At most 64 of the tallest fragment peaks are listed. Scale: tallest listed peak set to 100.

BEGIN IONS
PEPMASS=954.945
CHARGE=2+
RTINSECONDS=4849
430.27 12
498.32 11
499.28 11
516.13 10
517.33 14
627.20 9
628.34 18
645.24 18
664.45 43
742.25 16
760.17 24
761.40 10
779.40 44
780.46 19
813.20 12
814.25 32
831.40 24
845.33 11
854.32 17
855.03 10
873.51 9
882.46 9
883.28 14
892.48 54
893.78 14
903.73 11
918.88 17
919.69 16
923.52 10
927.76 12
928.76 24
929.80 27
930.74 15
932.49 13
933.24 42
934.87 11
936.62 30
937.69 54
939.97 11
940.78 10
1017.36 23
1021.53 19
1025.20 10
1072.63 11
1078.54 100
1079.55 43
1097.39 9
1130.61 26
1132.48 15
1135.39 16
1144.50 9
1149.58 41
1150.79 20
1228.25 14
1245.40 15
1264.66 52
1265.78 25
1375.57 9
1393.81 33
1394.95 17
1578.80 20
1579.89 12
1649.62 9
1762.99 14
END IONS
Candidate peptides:
- (cam)-SGEGQEDAGELDFSGLLK [possible]
- SGE(cam)GQEDAGELDFSGLLK [unlikely]
The site of the modification is ambiguous.
Peak labels, assuming the first: 1078.54 is y10, 892.48 is y8, 1264.66 is y12, 779.40 is y7, 664.45 is y6, 1079.55 is y10 M+1, 1149.58 is y11, 1393.81 is y13, 814.25 is b8-NH3, 1265.78 is y12 M+1, 760.17 is b7, 831.40 is b8, 1017.36 is b10, 1578.80 is y15, 780.46 is y7 M+1, 1021.53 is y9, 645.24 is b6, 628.34 is b6-NH3, 854.32 is y16 2+, 1394.95 is y13 M+1, 742.25 is b7-H2O, 1245.40 is b12, 517.33 is y5, 813.20 is b8-H2O, 430.27 is y4, 1579.89 is y15 M+1, 516.13 is b5, 1649.62 is b16, 627.20 is b6-H2O, 1375.57 is b13-NH3 or y13-H2O

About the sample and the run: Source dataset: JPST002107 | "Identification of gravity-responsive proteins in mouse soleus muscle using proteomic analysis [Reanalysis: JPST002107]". Material from Mus musculus was analysed. Sample details: strain: C57BL/6J; material: soleus muscle; treatment: hypergravity. Digested with trypsin. The instrument used was LTQ Orbitrap Elite. Fragment tolerance: 0.5 m/z.